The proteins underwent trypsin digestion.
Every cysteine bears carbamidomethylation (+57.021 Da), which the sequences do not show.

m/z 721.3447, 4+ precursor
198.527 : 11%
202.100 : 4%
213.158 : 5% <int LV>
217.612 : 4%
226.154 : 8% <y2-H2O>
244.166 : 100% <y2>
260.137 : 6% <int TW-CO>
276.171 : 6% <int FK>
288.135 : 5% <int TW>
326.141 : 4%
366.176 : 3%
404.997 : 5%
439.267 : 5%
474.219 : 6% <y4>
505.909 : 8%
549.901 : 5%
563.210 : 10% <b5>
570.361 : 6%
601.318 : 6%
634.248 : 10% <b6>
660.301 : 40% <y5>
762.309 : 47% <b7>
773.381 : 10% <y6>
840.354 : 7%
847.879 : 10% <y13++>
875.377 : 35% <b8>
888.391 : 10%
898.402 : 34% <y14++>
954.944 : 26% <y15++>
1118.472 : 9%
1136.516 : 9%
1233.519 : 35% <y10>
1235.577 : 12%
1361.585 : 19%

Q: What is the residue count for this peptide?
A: The peptide has 24 residues.

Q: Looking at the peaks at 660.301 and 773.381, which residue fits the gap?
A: Spacing 113.080 -> leucine or isoleucine (L/I), residue mass 113.084.

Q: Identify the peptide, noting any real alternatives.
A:
1) M(ox)TNEAAQLVITWFKDETDIWDDPK, 99%

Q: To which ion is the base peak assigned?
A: m/z 244.166 is assigned as y2, that is, the last 2 residues (PK), charge 1+.

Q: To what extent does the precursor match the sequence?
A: That is an error of +0.6 ppm, since the calculated m/z is 721.3443.